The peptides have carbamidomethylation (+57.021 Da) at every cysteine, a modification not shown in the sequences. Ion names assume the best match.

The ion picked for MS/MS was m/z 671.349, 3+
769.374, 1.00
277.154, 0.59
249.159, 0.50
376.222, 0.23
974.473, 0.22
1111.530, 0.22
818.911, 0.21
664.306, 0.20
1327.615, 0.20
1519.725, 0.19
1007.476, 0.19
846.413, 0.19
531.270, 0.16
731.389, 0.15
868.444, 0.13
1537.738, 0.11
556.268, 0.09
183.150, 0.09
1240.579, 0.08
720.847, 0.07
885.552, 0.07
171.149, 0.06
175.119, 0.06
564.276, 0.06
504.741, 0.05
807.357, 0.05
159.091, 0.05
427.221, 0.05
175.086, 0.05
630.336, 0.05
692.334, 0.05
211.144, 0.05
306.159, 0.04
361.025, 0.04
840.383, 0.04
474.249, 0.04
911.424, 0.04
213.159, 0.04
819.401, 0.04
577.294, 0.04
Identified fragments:
175.119 → y1 +R
474.249 → y4 +PMA
531.270 → y5 +G
630.336 → y6 +V
731.389 → y7 +T
846.413 → y8 +D
974.473 → y9 +Q
1111.530 → y10 +H
556.268 → y10^2
1240.579 → y11 +E
1327.615 → y12 +S
664.306 → y12^2
720.847 → y13^2 +I
1537.738 → y14 +P
769.374 → y14^2
818.911 → y15^2 +V
868.444 → y16^2 +V
277.154 → b2 +YL
376.222 → b3 +V
1519.725 → y14-H2O
249.159 → a2
183.150 → internal PI-CO
211.144 → internal PI
213.159 → internal LV
427.221 → internal PISE
564.276 → internal PISEH
692.334 → internal PISEHQ
Top candidate: YLVVPISEHQDTVGPMAR (0.99)
Molecular formula: C89H142N24O27S | Theoretical neutral mass: 2011.0197 Da | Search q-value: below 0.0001 | Protein: Amidase domain-containing protein (SMACR_00502, A0A8S9A442) | Residues: 247-264 | Organism: Sordaria macrospora

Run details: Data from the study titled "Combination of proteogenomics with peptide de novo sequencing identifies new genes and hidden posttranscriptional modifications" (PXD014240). Organism(s): Sordaria macrospora. Sample details: strain: R19027 (wild type); genotype: wild type; genome: PRJNA391581; material: mycelium; time: 7 days; medium: BMM liquid medium; method: trypsin digestion, pH 8. Protease used: trypsin.